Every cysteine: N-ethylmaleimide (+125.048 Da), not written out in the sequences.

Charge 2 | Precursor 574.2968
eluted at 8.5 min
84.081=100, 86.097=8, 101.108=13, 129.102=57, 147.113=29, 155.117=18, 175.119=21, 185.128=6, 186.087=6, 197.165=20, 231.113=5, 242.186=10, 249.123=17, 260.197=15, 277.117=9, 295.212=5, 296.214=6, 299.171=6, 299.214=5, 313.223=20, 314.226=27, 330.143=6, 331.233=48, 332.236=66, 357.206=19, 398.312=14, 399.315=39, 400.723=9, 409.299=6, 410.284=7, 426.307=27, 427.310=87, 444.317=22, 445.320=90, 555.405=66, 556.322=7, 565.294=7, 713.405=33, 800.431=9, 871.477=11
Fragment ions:
* 175.119 = y1 +R
* 713.405 = y6
* 357.206 = y6^2
* 800.431 = y7 +S
* 400.723 = y7^2
* 871.477 = y8 +A
* 277.117 = b2 +EF
* 330.143 = b3-H2O
* 249.123 = a2
* 565.294 = precursor-H2O^2
* 84.081 = K-NH3 immonium
* 101.108 = K immonium
Candidate: EFASPGQQKR [90%]
Modifications: none
Chemical formula: C49H78N16O16
Share of listed intensity explained: 26%
Bonds covered: 4 of 9
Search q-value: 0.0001
Source protein: Voltage-gated monoatomic cation channel TMEM109 (Tmem109, Q6AYQ4)
Protein positions: 38-47
Residues whose order the peaks leave open: E1-F2, P5-K9

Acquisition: Source species: Rattus norvegicus. Conditions of this sample: material: cardiac mitochondria; treatment: ex vivo ischemia-reperfusion; medium: hyperglycemic Krebs-Henseleit buffer. Cleaved with trypsin. The spectra were recorded on Q Exactive HF.